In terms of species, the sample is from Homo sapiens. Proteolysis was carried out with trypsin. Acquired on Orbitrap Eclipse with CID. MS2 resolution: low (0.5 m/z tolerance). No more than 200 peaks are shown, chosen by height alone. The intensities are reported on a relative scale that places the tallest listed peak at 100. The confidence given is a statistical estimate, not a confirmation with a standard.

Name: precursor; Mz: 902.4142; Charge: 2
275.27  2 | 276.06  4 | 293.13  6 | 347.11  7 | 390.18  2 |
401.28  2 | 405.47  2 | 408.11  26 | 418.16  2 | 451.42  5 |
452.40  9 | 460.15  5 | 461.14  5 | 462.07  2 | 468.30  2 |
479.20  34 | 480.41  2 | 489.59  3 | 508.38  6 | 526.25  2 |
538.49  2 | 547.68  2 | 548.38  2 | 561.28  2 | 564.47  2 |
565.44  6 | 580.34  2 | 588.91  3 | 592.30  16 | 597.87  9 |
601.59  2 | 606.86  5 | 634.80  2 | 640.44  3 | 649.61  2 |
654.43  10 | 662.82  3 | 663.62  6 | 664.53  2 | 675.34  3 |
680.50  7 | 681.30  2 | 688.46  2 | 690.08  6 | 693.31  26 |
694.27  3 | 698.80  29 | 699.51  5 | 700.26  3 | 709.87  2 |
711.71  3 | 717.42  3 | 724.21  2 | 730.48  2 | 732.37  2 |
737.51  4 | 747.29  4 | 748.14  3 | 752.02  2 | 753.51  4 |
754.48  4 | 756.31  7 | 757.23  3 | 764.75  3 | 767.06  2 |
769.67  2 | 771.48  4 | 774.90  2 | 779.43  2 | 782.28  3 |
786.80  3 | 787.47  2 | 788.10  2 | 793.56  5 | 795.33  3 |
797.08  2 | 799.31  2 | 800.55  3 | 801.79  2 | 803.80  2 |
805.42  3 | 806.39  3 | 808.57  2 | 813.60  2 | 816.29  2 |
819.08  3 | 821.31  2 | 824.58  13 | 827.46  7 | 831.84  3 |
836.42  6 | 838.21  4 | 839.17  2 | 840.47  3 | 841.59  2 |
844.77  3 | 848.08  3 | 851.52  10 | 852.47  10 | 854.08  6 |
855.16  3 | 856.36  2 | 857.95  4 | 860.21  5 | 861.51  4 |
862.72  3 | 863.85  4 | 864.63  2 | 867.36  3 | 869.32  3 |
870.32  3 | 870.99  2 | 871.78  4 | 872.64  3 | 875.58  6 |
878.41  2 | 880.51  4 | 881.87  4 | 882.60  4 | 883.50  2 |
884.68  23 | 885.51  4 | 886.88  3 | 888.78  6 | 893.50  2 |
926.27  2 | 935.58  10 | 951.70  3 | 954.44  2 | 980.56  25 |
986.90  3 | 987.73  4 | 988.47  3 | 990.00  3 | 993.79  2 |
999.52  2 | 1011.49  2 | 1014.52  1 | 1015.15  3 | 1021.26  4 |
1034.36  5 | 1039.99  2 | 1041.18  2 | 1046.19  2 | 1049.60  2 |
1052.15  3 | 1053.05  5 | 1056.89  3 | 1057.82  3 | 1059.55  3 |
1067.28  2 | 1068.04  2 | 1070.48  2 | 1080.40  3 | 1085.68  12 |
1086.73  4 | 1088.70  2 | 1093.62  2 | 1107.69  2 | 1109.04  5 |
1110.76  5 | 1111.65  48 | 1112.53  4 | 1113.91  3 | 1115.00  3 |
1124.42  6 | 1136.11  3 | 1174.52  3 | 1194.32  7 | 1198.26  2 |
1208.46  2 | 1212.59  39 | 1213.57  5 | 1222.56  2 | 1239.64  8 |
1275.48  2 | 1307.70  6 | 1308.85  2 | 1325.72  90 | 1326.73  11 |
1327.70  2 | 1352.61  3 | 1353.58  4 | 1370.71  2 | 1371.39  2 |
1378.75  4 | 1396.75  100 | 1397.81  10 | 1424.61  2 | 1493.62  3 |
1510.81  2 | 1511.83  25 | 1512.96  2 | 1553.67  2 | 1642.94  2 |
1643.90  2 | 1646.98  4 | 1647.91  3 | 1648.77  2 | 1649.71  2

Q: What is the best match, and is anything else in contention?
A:
* [+304.2071]-FLDGNEMTLADC[+57.0215]N [99%]

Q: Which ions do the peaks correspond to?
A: 293.13 [y2 +C[+57.0215]N] | 408.11 [y3 +D] | 479.20 [y4 +A] | 592.30 [y5 +L] | 693.31 [y6 +T] | 824.58 [y7 +M] | 1124.42 [y10 +GNE] | 1352.61 [y12 +LD] | 452.40 [b1 +[+304.2071]-F] | 565.44 [b2 +L] | 680.50 [b3 +D] | 737.51 [b4 +G] | 851.52 [b5 +N] | 980.56 [b6 +E] | 1111.65 [b7 +M] | 1212.59 [b8 +T] | 1325.72 [b9 +L] | 1396.75 [b10 +A] | 1511.83 [b11 +D] | 390.18 [y3-H2O] | 675.34 [y6-H2O] | 1093.62 [b7-H2O] | 1307.70 [b9-H2O] | 1378.75 [b10-H2O] | 694.27 [y6 isotope] | 1112.53 [b7 isotope] | 1213.57 [b8 isotope] | 1308.85 [b9-H2O isotope] | 1326.73 [b9 isotope] | 1397.81 [b10 isotope] | 1512.96 [b11 isotope]

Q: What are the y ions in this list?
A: y2, y3, y4, y5, y6, y7, y10 and y12.

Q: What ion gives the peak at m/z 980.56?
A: What appears at m/z 980.56 is b6, namely the first 6 residues (FLDGNE), charge 1+.